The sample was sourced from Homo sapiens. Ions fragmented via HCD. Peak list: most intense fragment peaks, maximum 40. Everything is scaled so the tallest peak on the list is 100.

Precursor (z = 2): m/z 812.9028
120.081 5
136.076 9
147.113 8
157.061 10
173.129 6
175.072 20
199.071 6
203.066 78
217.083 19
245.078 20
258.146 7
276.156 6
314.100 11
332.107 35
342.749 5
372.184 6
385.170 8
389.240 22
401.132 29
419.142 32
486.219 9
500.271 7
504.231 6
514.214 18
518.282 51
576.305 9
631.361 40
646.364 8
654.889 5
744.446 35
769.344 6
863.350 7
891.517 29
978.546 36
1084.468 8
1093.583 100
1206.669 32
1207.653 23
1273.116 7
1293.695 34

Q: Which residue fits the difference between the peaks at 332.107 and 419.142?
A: Peak-to-peak difference 87.035; matches serine (S), residue mass 87.032.

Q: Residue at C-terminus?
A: The residue is lysine (K).

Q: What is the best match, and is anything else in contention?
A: SDESLDSFLIELEK - 99%

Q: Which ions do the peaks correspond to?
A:
120.081 Imm-F
147.113 y1
175.072 a2
199.071 ES-H2O internal
203.066 b2
217.083 ES internal
245.078 DE internal
258.146 y2-H2O
276.156 y2
314.100 b3-H2O
332.107 b3
389.240 y3
401.132 b4-H2O
419.142 b4
500.271 y4-H2O
514.214 b5-H2O
518.282 y4
631.361 y5
744.446 y6
863.350 b8-H2O
891.517 y7
978.546 y8
1093.583 y9
1206.669 y10
1293.695 y11

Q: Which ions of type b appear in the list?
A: b2, b3 and b4.